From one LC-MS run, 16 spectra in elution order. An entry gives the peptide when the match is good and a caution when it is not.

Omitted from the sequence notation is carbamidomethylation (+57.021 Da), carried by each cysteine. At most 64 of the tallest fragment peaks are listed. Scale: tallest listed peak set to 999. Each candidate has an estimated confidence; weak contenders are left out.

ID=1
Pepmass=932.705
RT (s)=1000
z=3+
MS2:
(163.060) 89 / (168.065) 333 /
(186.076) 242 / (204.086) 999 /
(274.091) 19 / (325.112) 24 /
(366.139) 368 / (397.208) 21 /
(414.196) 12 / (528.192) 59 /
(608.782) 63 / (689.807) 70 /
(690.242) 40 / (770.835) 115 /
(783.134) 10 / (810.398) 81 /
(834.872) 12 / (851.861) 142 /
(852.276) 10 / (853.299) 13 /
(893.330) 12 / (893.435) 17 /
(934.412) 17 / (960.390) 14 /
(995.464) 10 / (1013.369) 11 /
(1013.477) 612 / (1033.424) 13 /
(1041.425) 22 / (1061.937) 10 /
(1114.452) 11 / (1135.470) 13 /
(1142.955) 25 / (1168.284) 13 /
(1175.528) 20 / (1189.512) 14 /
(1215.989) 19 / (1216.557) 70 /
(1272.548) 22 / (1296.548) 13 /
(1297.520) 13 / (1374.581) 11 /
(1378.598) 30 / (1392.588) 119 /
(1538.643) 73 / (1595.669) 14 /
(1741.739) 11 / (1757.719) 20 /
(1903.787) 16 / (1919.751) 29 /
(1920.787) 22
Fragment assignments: no ion series assigned
Possible peptides: no reliable match

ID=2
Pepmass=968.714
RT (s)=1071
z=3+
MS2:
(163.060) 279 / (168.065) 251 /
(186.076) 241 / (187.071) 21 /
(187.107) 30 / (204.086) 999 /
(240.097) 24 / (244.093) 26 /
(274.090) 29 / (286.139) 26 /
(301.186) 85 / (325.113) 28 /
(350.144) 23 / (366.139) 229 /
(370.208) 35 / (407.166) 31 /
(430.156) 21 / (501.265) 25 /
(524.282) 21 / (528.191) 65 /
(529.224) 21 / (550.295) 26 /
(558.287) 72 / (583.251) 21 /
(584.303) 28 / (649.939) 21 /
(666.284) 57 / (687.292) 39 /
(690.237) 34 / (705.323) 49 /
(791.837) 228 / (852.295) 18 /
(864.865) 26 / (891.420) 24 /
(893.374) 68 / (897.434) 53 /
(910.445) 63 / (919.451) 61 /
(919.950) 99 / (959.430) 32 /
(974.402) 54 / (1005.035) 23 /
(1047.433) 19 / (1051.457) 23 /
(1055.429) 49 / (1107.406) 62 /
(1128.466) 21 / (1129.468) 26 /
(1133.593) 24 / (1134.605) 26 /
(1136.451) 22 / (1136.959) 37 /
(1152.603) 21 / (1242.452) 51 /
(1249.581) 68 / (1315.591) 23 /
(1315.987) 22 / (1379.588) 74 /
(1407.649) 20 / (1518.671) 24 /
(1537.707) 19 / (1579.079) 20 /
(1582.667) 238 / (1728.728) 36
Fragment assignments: {"501.265": "y(4)", "558.287": "y(5) +G", "705.323": "y(6) +M(ox)", "891.420": "y(8) +SV", "1051.457": "y(9) +C", "583.251": "y(10)^2+ +N", "187.107": "a(2)", "168.065": "HexNAc-2H2O", "186.076": "HexNAc-H2O", "204.086": "HexNAc", "366.139": "HexHexNAc", "528.191": "Hex2HexNAc", "649.939": "Y3^3+", "791.837": "Y1^2+", "864.865": "Y1+Fuc^2+", "893.374": "Y2^2+", "974.402": "Y3^2+", "1055.429": "Y4^2+", "1136.451": "Y5^2+", "1379.588": "Y0", "1582.667": "Y1", "1728.728": "Y1+Fuc", "1136.959": "Y5^2+ 13C"}
Possible peptides:
  DVNCSVM(ox)GPQEK, glycosylated (about 1525 Da of glycan, composition uncertain)	90%

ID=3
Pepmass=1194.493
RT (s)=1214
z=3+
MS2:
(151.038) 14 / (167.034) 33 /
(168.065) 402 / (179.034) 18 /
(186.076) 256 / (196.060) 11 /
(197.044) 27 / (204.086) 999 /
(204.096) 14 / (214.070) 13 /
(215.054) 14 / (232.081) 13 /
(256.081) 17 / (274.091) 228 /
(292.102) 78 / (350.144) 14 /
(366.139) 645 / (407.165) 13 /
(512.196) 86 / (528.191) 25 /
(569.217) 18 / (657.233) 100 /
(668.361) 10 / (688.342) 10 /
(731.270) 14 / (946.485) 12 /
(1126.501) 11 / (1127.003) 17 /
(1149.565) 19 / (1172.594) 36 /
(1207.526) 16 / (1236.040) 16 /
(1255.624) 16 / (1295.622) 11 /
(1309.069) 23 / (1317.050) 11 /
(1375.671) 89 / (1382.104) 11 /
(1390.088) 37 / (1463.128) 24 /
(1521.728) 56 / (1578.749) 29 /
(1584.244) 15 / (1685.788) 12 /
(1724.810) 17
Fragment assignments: no ion series assigned
Possible peptides: unknown

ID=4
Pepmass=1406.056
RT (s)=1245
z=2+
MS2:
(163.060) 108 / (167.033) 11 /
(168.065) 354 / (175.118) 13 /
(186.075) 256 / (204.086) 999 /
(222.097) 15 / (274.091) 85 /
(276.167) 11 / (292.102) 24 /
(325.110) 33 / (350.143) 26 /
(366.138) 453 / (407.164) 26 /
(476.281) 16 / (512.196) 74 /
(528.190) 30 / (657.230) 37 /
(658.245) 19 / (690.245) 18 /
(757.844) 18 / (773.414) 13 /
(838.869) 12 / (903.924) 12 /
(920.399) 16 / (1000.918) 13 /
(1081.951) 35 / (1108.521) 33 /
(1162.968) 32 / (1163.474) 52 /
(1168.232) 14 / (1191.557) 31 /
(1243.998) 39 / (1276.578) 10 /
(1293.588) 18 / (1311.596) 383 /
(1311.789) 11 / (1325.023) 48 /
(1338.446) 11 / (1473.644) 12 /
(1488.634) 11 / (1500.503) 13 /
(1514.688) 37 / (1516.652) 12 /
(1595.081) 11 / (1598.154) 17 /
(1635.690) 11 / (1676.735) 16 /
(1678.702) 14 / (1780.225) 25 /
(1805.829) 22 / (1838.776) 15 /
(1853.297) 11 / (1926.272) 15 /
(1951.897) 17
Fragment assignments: {"175.118": "y(1) +R", "276.167": "y(2) +T", "476.281": "y(4) +TV", "168.065": "HexNAc-2H2O", "186.075": "HexNAc-H2O", "204.086": "HexNAc", "366.138": "HexHexNAc", "512.196": "HexHexNAcFuc", "528.190": "Hex2HexNAc", "838.869": "Y2+Fuc^2+", "1473.644": "Y1+Fuc", "1676.735": "Y2+Fuc"}
Possible peptides:
  GCM(ox)ANVTVTR carrying about 1687 Da of N-glycan of unsettled composition	90%

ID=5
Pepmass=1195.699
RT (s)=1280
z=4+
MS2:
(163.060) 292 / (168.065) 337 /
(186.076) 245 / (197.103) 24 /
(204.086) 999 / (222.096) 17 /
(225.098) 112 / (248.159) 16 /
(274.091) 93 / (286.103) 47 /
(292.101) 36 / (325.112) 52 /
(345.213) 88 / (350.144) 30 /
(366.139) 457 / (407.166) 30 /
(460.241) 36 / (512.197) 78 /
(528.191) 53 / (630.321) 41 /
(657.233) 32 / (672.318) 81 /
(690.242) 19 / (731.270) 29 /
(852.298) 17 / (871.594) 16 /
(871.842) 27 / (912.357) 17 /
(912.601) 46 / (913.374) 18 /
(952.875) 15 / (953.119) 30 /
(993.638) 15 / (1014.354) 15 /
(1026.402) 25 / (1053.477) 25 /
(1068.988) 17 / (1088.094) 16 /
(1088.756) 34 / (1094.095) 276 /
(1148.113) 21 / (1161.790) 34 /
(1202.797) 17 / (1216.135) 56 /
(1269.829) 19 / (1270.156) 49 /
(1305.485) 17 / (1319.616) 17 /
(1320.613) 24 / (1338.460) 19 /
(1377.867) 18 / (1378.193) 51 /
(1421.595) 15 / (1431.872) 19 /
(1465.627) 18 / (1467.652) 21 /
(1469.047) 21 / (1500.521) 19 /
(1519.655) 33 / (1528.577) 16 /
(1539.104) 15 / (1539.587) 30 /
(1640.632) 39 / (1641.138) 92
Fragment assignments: {"248.159": "y(2) +TK", "345.213": "y(3) +P", "460.241": "y(4) +D", "672.318": "y(6) +PD", "225.098": "b(2) +SH", "913.374": "b(9)", "197.103": "a(2)", "168.065": "HexNAc-2H2O", "186.076": "HexNAc-H2O", "204.086": "HexNAc", "366.139": "HexHexNAc", "528.191": "Hex2HexNAc", "871.594": "Y2^4+", "1026.402": "Y0^3+", "1094.095": "Y1^3+", "1161.790": "Y2^3+", "1269.829": "Y4^3+", "1539.104": "Y0^2+", "1640.632": "Y1^2+", "871.842": "Y2^4+ 13C", "1270.156": "Y4^3+ 13C", "1641.138": "Y1^2+ 13C"}
Possible peptides:
  SHGCTAEGLCCHSECLGNCSQPDDPTK with an N-glycan of about 1703 Da, composition not settled	90%

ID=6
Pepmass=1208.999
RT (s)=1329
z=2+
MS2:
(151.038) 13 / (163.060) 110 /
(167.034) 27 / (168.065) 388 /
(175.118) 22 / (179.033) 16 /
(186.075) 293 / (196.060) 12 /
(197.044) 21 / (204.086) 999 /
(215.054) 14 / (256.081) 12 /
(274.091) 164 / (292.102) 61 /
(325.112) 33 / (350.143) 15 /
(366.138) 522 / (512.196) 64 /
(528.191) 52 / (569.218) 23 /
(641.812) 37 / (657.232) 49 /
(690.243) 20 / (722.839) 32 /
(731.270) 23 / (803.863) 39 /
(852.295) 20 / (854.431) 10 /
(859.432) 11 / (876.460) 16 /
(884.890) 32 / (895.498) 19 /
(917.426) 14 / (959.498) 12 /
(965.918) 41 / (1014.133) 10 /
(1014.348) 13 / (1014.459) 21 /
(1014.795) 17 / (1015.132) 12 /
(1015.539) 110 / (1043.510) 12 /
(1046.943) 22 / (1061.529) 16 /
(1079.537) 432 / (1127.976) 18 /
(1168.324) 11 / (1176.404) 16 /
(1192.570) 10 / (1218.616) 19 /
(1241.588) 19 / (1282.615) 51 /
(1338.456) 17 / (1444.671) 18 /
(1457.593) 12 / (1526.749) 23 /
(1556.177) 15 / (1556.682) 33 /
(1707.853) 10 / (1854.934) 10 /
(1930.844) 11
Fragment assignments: no ion series assigned
Possible peptides: no confident match

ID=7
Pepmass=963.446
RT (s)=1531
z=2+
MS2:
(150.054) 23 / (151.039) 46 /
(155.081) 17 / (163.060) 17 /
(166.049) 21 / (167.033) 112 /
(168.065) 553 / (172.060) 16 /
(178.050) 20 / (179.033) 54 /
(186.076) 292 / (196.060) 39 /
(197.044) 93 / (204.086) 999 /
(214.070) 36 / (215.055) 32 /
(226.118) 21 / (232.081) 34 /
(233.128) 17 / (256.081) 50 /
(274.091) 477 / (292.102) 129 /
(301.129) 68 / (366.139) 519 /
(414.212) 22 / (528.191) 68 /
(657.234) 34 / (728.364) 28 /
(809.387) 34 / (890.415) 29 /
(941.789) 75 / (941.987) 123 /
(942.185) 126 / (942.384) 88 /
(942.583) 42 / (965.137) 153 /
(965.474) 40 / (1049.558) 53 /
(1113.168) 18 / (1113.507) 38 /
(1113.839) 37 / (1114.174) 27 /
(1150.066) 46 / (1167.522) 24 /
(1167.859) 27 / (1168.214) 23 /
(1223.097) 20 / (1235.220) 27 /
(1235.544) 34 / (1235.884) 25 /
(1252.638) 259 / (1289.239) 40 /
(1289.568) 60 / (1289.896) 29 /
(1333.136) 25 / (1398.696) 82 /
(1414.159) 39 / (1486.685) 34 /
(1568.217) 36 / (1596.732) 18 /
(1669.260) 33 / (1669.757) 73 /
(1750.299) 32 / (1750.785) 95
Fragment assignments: no ion series assigned
Possible peptides: unassigned

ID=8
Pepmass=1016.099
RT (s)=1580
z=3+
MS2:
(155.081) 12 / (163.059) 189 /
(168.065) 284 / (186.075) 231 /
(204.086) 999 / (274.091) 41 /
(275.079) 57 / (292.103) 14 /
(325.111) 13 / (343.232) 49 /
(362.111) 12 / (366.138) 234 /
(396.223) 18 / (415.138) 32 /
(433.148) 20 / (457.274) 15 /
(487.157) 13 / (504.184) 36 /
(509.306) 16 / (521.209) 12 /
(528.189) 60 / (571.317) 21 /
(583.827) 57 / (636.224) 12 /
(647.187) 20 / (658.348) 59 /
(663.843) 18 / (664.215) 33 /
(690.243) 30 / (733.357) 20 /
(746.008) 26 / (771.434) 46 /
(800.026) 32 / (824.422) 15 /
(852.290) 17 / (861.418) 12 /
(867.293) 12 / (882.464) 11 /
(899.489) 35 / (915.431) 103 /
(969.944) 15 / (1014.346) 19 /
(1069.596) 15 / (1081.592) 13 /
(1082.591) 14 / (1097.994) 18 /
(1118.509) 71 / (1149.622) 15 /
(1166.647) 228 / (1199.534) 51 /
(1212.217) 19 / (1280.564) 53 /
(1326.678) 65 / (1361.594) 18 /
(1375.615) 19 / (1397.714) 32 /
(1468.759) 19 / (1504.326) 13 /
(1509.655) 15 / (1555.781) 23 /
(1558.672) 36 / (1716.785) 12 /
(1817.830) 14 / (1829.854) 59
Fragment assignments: {"343.232": "y(3) +PVK", "457.274": "y(4) +N", "571.317": "y(5) +N", "658.348": "y(6) +S", "771.434": "y(7) +L", "899.489": "y(8) +Q", "1069.596": "y(10) +GL", "1166.647": "y(11) +P", "583.827": "y(11)^2+", "1326.678": "y(12) +C", "663.843": "y(12)^2+", "1397.714": "y(13) +A", "1468.759": "y(14) +A", "1555.781": "y(15) +S", "275.079": "b(2) +NC", "362.111": "b(3) +S", "433.148": "b(4) +A", "504.184": "b(5) +A", "664.215": "b(6) +C", "882.464": "y(8)-17", "1149.622": "y(11)-17", "415.138": "b(4)-18", "487.157": "b(5)-17", "647.187": "b(6)-17", "636.224": "a(6)", "168.065": "HexNAc-2H2O", "186.075": "HexNAc-H2O", "204.086": "HexNAc", "366.138": "HexHexNAc", "528.189": "Hex2HexNAc", "746.008": "Y2^3+", "800.026": "Y3^3+", "915.431": "Y0^2+", "1118.509": "Y2^2+", "1199.534": "Y3^2+", "1280.564": "Y4^2+", "1361.594": "Y5^2+", "1829.854": "Y0", "155.081": "internal-PG", "396.223": "internal-PGLQ", "509.306": "internal-PGLQL"}
Possible peptides:
  NCSAACPGLQLSNNPVK carrying about 1216 Da of N-glycan of unsettled composition	90%

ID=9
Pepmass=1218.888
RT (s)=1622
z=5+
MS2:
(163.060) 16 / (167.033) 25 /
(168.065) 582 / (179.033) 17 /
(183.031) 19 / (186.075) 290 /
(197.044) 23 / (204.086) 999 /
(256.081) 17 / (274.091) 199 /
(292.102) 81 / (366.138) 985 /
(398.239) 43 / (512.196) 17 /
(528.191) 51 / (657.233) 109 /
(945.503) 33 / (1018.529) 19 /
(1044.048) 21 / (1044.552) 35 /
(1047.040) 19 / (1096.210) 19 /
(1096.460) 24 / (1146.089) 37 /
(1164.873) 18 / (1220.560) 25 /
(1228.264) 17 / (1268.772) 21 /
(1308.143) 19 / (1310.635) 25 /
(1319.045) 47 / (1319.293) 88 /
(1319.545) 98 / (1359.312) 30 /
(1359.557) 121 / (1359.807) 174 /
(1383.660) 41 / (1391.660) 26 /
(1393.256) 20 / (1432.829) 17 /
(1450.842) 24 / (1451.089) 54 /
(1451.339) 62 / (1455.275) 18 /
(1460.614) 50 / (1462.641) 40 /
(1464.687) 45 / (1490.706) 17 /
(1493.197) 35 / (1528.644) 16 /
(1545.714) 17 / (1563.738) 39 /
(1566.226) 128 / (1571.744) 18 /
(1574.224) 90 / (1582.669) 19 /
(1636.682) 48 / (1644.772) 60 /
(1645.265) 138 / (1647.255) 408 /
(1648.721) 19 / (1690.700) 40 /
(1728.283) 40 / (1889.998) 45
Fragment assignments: no ion series assigned
Possible peptides: unassigned

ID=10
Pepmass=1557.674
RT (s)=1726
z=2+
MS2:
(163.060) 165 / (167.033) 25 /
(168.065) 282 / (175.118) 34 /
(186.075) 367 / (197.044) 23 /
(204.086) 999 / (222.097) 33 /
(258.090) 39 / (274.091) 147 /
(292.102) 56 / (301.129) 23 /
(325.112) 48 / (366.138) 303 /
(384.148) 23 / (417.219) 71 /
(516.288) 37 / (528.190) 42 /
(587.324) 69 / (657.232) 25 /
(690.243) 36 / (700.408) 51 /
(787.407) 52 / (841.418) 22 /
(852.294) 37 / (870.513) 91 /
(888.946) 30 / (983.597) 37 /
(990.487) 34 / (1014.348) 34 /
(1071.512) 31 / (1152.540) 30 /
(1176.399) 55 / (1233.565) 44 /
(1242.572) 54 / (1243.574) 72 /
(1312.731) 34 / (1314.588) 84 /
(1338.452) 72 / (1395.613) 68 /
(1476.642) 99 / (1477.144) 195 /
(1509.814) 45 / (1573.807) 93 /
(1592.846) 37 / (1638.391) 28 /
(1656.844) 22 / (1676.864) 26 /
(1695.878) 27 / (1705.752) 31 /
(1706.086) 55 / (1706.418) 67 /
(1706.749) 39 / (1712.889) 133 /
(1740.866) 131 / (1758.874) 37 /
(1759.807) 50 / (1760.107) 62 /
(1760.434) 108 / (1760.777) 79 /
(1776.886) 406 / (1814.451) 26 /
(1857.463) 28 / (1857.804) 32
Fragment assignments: {"175.118": "y(1) +R", "417.219": "y(3) +NQ", "516.288": "y(4) +V", "587.324": "y(5) +A", "700.408": "y(6) +L", "870.513": "y(8) +GL", "983.597": "y(9) +L", "1312.731": "y(12) +SNQ", "168.065": "HexNAc-2H2O", "186.075": "HexNAc-H2O", "204.086": "HexNAc", "366.138": "HexHexNAc", "528.190": "Hex2HexNAc", "787.407": "Y0^2+", "888.946": "Y1^2+", "990.487": "Y2^2+", "1071.512": "Y3^2+", "1152.540": "Y4^2+", "1233.565": "Y5^2+", "1573.807": "Y0", "1776.886": "Y1"}
Possible peptides:
  NM(ox)SNQLGLLAVNQR with an N-glycan of about 1541 Da, composition not settled	90%

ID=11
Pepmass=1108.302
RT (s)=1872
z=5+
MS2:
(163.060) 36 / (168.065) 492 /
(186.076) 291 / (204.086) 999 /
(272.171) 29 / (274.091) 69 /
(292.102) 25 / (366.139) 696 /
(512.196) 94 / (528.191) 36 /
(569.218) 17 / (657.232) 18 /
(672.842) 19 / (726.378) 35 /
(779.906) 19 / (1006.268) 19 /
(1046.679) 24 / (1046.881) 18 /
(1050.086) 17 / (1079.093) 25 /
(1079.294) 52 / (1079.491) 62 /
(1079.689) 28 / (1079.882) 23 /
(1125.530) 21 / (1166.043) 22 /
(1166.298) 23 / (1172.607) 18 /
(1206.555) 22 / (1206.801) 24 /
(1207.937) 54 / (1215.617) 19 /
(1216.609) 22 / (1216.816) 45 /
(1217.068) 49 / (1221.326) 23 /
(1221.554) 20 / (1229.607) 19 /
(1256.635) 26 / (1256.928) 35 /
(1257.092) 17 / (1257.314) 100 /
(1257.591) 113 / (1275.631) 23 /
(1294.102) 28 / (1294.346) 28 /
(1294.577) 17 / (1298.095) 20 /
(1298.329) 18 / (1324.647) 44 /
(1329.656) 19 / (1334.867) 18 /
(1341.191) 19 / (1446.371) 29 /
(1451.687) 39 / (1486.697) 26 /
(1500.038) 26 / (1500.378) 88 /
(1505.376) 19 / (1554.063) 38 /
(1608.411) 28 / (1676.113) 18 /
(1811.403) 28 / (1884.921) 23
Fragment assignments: no ion series assigned
Possible peptides: none found

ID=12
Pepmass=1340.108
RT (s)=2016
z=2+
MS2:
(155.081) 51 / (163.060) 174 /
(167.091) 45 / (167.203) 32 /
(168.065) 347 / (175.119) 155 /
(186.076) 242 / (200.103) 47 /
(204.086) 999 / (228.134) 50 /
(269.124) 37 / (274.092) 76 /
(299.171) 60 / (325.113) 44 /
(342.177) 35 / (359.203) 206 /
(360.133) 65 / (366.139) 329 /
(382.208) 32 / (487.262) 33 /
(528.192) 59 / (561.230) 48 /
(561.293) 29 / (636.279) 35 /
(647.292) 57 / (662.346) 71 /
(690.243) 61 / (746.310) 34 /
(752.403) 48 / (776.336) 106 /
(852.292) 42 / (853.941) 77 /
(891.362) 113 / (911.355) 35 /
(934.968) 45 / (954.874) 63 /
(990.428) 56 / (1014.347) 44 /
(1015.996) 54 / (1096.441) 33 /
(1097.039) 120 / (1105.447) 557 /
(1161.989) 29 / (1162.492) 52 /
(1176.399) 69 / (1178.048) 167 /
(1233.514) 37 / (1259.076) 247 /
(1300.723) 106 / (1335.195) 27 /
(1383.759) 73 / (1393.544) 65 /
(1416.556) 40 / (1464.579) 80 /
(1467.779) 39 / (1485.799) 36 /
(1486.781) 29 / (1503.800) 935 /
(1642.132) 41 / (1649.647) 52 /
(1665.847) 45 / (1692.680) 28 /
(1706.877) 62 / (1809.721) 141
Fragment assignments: {"175.119": "y(1) +R", "561.293": "y(5)", "662.346": "y(6) +T", "228.134": "b(2) +LN", "299.171": "b(3) +A", "168.065": "HexNAc-2H2O", "186.076": "HexNAc-H2O", "204.086": "HexNAc", "366.139": "HexHexNAc", "528.192": "Hex2HexNAc", "752.403": "Y1^2+", "853.941": "Y2^2+", "934.968": "Y3^2+", "1015.996": "Y4^2+", "1300.723": "Y0", "1503.800": "Y1", "1706.877": "Y2"}
Possible peptides:
  LNAINITSALDR, glycosylated (about 1378 Da of glycan, composition uncertain)	90%

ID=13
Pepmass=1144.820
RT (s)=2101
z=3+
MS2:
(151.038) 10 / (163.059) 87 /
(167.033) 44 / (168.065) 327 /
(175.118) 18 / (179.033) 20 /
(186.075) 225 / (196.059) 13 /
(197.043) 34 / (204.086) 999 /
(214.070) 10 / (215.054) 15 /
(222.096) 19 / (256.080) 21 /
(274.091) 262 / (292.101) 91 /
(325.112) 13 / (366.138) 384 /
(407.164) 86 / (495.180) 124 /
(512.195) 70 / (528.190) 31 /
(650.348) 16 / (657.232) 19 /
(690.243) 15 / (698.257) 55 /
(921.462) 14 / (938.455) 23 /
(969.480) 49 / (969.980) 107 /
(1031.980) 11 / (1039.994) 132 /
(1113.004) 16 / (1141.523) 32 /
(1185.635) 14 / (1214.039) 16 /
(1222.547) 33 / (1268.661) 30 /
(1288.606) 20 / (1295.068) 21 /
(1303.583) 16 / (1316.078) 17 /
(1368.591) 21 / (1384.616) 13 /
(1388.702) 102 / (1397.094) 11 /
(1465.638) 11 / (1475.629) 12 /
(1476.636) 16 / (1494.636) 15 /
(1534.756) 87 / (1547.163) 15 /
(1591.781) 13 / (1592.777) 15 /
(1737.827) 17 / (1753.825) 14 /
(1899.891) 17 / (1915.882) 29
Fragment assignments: no ion series assigned
Possible peptides: unassigned

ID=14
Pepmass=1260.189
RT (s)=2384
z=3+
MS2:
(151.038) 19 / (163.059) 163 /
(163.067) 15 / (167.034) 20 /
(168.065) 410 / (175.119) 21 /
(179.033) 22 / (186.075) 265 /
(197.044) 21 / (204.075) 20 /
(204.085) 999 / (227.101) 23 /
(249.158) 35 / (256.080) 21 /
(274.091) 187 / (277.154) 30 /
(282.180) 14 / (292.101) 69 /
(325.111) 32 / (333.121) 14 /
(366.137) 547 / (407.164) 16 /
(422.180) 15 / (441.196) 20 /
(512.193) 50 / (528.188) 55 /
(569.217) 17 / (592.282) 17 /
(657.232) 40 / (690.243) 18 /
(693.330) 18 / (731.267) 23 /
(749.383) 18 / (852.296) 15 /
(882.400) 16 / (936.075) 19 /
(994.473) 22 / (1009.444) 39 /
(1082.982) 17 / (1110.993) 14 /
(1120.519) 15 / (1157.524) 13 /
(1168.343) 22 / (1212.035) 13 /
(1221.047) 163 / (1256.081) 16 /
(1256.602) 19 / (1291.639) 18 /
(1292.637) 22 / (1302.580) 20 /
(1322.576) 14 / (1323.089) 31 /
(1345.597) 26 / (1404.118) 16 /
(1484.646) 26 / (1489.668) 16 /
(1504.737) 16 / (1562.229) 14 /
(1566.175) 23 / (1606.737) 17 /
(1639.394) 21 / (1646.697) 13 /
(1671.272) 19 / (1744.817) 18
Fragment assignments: {"175.119": "y(1) +R", "422.180": "y(3) +SC", "592.282": "y(5) +GL", "693.330": "y(6) +T", "277.154": "b(2) +YL", "749.383": "b(6)", "249.158": "a(2)", "168.065": "HexNAc-2H2O", "186.075": "HexNAc-H2O", "204.085": "HexNAc", "366.137": "HexHexNAc", "528.188": "Hex2HexNAc", "936.075": "Y3^3+", "1221.047": "Y1^2+", "1322.576": "Y2^2+", "1484.646": "Y4^2+", "227.101": "internal-PE", "441.196": "internal-PEVD", "1323.089": "Y2^2+ 13C"}
Possible peptides:
  YLFPEVDMTSTNFTGLSCR with an N-glycan of about 1541 Da, composition not settled	90%

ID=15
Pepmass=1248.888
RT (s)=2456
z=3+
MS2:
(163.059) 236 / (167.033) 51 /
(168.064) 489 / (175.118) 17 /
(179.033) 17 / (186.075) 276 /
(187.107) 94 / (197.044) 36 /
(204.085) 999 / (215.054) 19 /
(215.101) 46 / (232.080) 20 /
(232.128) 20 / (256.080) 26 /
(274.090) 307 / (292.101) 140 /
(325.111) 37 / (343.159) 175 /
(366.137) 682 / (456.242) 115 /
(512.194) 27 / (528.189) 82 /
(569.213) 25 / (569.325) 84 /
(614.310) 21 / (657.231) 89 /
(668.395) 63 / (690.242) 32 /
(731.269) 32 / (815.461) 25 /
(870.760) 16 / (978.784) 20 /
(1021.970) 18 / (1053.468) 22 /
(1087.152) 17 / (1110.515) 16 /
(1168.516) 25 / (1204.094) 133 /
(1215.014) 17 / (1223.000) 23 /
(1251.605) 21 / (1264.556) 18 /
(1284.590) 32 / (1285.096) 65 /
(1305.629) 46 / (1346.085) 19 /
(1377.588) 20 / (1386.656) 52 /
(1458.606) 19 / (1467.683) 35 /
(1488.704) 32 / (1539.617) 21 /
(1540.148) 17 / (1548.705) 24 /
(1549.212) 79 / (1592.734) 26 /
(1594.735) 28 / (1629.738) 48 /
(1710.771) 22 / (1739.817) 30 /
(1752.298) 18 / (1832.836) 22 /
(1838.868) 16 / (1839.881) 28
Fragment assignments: {"175.118": "y(1) +R", "215.101": "b(2) +DV", "343.159": "b(3) +Q", "456.242": "b(4) +I", "569.325": "b(5) +I", "668.395": "b(6) +V", "815.461": "b(7) +F", "187.107": "a(2)", "168.064": "HexNAc-2H2O", "186.075": "HexNAc-H2O", "204.085": "HexNAc", "366.137": "HexHexNAc", "528.189": "Hex2HexNAc", "870.760": "Y2^3+", "978.784": "Y4^3+", "1204.094": "Y1^2+", "1305.629": "Y2^2+", "1386.656": "Y3^2+", "1467.683": "Y4^2+", "1548.705": "Y5^2+", "1549.212": "Y5^2+ 13C"}
Possible peptides:
  DVQIIVFPEDGIHGFNFTR with an N-glycan of about 1541 Da, composition not settled	90%

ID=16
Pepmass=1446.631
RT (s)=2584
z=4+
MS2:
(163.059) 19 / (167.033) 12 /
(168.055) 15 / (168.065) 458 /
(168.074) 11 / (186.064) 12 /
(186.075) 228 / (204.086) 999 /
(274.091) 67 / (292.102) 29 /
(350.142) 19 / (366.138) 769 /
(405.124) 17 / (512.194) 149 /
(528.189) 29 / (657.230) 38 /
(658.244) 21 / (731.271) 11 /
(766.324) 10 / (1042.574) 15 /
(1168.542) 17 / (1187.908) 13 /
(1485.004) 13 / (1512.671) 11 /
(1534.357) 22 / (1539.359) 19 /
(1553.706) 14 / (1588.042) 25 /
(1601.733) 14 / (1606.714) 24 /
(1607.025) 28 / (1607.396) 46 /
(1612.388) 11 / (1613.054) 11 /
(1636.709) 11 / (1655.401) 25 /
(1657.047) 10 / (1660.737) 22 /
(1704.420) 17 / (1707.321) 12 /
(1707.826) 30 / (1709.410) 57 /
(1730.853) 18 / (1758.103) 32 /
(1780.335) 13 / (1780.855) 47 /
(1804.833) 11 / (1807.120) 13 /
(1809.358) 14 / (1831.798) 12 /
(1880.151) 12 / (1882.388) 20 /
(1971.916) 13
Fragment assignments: no ion series assigned
Possible peptides: no confident match

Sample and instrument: The peptides come from proteins digested with trypsin. Fragmentation was done with HCD.